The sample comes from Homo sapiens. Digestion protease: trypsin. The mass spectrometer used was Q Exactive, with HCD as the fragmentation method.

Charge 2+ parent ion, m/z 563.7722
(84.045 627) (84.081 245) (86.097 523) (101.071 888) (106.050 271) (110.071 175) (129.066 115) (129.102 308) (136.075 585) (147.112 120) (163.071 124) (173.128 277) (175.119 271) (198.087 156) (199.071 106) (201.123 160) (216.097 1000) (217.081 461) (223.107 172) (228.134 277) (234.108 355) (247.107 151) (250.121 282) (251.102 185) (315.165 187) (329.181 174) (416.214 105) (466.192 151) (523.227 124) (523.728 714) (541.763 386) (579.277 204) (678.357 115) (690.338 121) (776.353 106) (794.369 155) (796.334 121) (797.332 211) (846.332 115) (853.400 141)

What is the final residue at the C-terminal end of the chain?
Serine (S)

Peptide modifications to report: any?
None to report.

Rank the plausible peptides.
YSSQLSQVQS
Est. probability: 0.99

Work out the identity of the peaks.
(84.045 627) [immonium Q-NH3] (84.081 245) [unknown] (86.097 523) [immonium L/I] (101.071 888) [immonium Q] (106.050 271) [y1] (110.071 175) [unknown] (129.066 115) [unknown] (129.102 308) [unknown] (136.075 585) [immonium Y] (147.112 120) [unknown] (163.071 124) [unknown] (173.128 277) [unknown] (175.119 271) [unknown] (198.087 156) [unknown] (199.071 106) [unknown] (201.123 160) [unknown] (216.097 1000) [y2-H2O] (217.081 461) [y2-NH3] (223.107 172) [a2] (228.134 277) [unknown] (234.108 355) [y2] (247.107 151) [unknown] (250.121 282) [unknown] (251.102 185) [b2] (315.165 187) [y3-H2O] (329.181 174) [int SQL] (416.214 105) [int SSQL] (466.192 151) [b4] (523.227 124) [unknown] (523.728 714) [unknown] (541.763 386) [unknown] (579.277 204) [b5] (678.357 115) [unknown] (690.338 121) [unknown] (776.353 106) [b7-H2O] (794.369 155) [b7] (796.334 121) [unknown] (797.332 211) [unknown] (846.332 115) [unknown] (853.400 141) [unknown]